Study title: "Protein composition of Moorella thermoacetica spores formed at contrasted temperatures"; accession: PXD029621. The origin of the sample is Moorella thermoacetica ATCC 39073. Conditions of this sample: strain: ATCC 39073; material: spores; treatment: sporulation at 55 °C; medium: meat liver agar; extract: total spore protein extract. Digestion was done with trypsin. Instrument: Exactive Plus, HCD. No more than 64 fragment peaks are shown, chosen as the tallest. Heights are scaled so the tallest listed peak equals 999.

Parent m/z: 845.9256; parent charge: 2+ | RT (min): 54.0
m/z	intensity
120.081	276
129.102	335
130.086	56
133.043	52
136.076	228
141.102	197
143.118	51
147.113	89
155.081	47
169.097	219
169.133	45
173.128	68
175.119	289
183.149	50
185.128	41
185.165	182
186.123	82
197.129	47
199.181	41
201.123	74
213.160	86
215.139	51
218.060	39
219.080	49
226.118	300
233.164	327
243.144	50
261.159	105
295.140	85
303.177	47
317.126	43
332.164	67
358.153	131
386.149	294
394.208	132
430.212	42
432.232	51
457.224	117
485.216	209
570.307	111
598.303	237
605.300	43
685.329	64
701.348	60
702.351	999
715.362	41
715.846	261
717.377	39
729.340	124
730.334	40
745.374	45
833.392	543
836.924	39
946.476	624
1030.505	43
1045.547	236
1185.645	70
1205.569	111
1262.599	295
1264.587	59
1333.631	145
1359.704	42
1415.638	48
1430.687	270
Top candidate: FIPAGC[+57.0215]VLMPNTSGAR
Confidence: 99%
Molecular formula: C73H119N21O21S2
Monoisotopic mass: 1689.8331 Da
Matched intensity: 72%
Bond coverage: 11 of 15
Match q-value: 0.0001
Source protein: Thiazole synthase (thiG, Q2RHX4)
Species: Moorella thermoacetica
What each peak is: 175.12 [y(1)]; 303.18 [y(3)]; 605.30 [y(6)]; 702.35 [y(7)]; 833.39 [y(8)]; 946.48 [y(9)]; 1045.55 [y(10)]; 1205.57 [y(11)]; 1262.60 [y(12)]; 1333.63 [y(13)]; 1430.69 [y(14)]; 715.85 [y(14)^2]; 261.16 [b(2)]; 745.37 [b(7)]; 685.33 [y(7)-17]; 233.16 [a(2)]; 717.38 [a(7)]; 836.92 [precursor-18^2]; 141.10 [internal-PA-28]; 169.10 [internal-PA]; 185.17 [internal-VL-28]; 213.16 [internal-VL]; 218.06 [internal-GC[+57.0215]]; 226.12 [internal-PAG]; 317.13 [internal-GC[+57.0215]V]; 386.15 [internal-PAGC[+57.0215]]; 430.21 [internal-GC[+57.0215]VL]; 485.22 [internal-PAGC[+57.0215]V]; 598.30 [internal-PAGC[+57.0215]VL]; 120.08 [imm. F]; 133.04 [imm. C(cam)]